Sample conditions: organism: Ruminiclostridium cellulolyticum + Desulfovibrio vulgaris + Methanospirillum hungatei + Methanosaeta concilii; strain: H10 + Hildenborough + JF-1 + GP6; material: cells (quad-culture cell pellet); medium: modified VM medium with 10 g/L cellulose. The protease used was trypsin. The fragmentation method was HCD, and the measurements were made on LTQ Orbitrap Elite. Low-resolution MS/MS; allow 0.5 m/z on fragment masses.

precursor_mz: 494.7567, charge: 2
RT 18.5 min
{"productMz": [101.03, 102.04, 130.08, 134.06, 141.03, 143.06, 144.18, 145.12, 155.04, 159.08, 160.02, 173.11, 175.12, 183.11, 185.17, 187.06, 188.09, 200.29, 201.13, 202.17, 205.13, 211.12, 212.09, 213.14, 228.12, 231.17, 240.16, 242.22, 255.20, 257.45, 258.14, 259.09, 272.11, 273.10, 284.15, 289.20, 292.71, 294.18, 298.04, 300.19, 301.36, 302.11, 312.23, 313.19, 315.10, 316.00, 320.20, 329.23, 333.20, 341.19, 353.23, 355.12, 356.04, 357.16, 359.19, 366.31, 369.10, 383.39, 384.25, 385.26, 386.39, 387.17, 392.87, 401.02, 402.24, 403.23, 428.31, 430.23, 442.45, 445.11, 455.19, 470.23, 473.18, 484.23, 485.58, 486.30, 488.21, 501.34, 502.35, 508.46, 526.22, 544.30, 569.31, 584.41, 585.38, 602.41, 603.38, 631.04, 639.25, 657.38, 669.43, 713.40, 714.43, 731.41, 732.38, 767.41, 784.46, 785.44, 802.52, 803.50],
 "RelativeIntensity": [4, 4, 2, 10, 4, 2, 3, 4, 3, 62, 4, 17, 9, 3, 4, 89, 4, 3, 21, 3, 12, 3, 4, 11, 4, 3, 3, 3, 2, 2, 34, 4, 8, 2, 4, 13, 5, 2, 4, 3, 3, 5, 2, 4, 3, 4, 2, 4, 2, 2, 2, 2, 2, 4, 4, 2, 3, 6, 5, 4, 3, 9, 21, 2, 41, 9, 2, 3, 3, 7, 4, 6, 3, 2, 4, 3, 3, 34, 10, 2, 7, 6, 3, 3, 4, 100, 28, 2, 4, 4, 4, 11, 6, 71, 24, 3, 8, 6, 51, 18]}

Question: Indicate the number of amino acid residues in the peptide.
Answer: Peptide length = 9 residues.

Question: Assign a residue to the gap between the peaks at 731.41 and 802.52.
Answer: The step is 71.11; alanine (A) has residue mass 71.04 and matches it.

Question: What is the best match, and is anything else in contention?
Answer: DAAETVLNR
P(correct): 0.99
Alternatives: -

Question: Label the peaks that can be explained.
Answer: {"a2": 159.08, "y1": 175.12, "b2": 187.06, "b3-H2O": 240.16, "b3": 258.14, "y2-NH3": 272.11, "y2": 289.20, "b4": 387.17, "y7-H2O²⁺": 392.87, "y3": 402.24, "y3 M+1": 403.23, "b5-H2O": 470.23, "b5": 488.21, "y4": 501.34, "y4 M+1": 502.35, "b6-H2O": 569.31, "y5-H2O": 584.41, "y5-NH3": 585.38, "y5": 602.41, "y5 M+1": 603.38, "y6-H2O": 713.40, "y6": 731.41, "y6 M+1": 732.38, "y7-H2O": 784.46, "y7": 802.52, "y7 M+1": 803.50}